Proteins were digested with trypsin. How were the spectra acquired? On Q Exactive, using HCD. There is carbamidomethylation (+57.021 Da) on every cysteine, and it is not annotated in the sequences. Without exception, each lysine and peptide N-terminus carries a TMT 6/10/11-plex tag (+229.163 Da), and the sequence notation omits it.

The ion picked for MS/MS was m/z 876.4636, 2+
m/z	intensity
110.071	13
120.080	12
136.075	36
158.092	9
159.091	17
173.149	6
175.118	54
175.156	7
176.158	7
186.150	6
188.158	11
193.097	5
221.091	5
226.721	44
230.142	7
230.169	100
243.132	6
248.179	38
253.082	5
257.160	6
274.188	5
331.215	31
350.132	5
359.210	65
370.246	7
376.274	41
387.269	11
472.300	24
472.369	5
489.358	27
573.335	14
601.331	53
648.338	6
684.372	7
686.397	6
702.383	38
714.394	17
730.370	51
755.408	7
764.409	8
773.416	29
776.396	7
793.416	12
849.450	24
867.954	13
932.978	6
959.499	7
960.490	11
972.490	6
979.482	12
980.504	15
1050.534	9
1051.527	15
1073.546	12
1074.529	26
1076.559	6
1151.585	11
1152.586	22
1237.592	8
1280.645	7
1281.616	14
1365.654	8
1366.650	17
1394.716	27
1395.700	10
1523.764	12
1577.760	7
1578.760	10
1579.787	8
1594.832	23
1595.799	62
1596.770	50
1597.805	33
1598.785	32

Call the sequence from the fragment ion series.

The precursor, m/z 876.4636 with charge state 2+, has neutral mass 1750.913 Da.

With water plus a proton (19.018) as the starting point, the y ladder from the C-terminus reads:
y1 175.118: +156.100 = R
y2 274.188: +99.070 = V
y3 387.269: +113.081 = L/I
y? 793.416: +406.147 = a stretch of undetermined residues
y? 979.482: +186.066 = W
y? 1050.534: +71.052 = A
y? 1151.585: +101.051 = T
y? 1280.645: +129.060 = E
The last y ion falls 471.27 short of MH+, which corresponds to a gap (could be E + L/I, or N + Q, after taking off the terminal +229.16, in either order)

b ions in order from the N-terminus, measured from a proton (1.007):
b1 359.210: +358.203 = E with the terminal +229.16
b2 472.300: +113.090 = L/I
b3 601.331: +129.031 = E
b4 702.383: +101.052 = T
b5 773.416: +71.033 = A
b6 959.499: +186.083 = W
b? 1073.546: +114.047 = a gap consistent with N, or G + G
b? 1365.654: +292.108 = a gap (could be E + Y, in either order)
MH+ minus water minus the last b ion: 368.26 = a stretch of undetermined residues

The steps fix ELETAW<114.047><292.108>LVR, where a mass stands for residues that they leave open. Each L may be isoleucine.

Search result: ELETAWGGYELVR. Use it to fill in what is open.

Gap 114.047 -> GG (114.043)
Gap 292.108 -> YE (292.106)
Peptide mass: 1750.909 Da (calculated).

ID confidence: strong
Fragment matches: {"136.08": "imm. Y", "158.09": "y1-17", "159.09": "imm. W", "175.12": "y1", "230.17": "intact tag", "257.16": "y2-17", "274.19": "y2", "331.22": "a1", "350.13": "int GYE", "359.21": "b1", "370.25": "y3-17", "387.27": "y3", "472.30": "b2", "573.34": "a3", "601.33": "b3", "684.37": "b4-18", "702.38": "b4", "755.41": "b5-18", "773.42": "b5", "776.40": "y7-17", "793.42": "y7", "867.95": "parent-17^2", "959.50": "b6", "979.48": "y8", "1050.53": "y9", "1073.55": "b8", "1151.59": "y10", "1280.65": "y11", "1365.65": "b10", "1577.76": "b12", "1578.76": "b12 13C", "1579.79": "b12 13C2"}